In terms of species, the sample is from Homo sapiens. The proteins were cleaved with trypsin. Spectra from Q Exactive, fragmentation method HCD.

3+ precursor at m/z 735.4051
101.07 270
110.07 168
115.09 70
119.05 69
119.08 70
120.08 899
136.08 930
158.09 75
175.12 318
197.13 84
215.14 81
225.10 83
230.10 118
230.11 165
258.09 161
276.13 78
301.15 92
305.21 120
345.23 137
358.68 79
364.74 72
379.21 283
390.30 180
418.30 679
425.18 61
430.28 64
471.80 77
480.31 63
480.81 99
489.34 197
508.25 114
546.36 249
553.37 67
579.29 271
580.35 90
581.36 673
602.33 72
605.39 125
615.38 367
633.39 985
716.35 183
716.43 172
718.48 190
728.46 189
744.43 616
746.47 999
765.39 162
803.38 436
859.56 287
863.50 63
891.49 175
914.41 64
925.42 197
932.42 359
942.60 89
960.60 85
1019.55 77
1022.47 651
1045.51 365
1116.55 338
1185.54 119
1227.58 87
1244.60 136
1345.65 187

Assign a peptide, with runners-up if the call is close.
[TMTpro]-LAGSLLTQALESHAEGFR
How sure: almost certain, 99%
Alternative assignments: none found

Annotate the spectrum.
746.47 b5; 633.39 b4; 120.08 imm F; 418.30 b1; 803.38 y7; 615.38 b4-18; 1045.51 y9; 932.42 y8; 1116.55 y10; 175.12 y1; 859.56 b6; 379.21 y3; 579.29 y5; 101.07 imm Q; 546.36 b3; 489.34 b2; 718.48 a5; 728.46 b5-18; 1345.65 y12; 716.35 y6; 390.30 a1; 110.07 imm H; 230.11 int TQ; 1244.60 y11; 605.39 a4; 305.21 intact tag; 508.25 y4; 301.15 int TQA; 942.60 b7-18; 1227.58 y11-17; 960.60 b7; 197.13 int LT-18; 225.10 int SH; 215.14 int LT; 358.68 y6^2; 158.09 y1-17; 914.41 y8-18; 425.18 int ESHA
Another precursor seems to contribute: [TMTpro]-LYYFQYPC[Carbamidomethyl]YQEGLR (3+), giving 345.23 y3; 581.36 b2; 602.33 y5; 744.43 b3; 765.39 y6; 891.49 b4; 925.42 y7; 1019.55 b5; 1022.47 y8; 1185.54 y9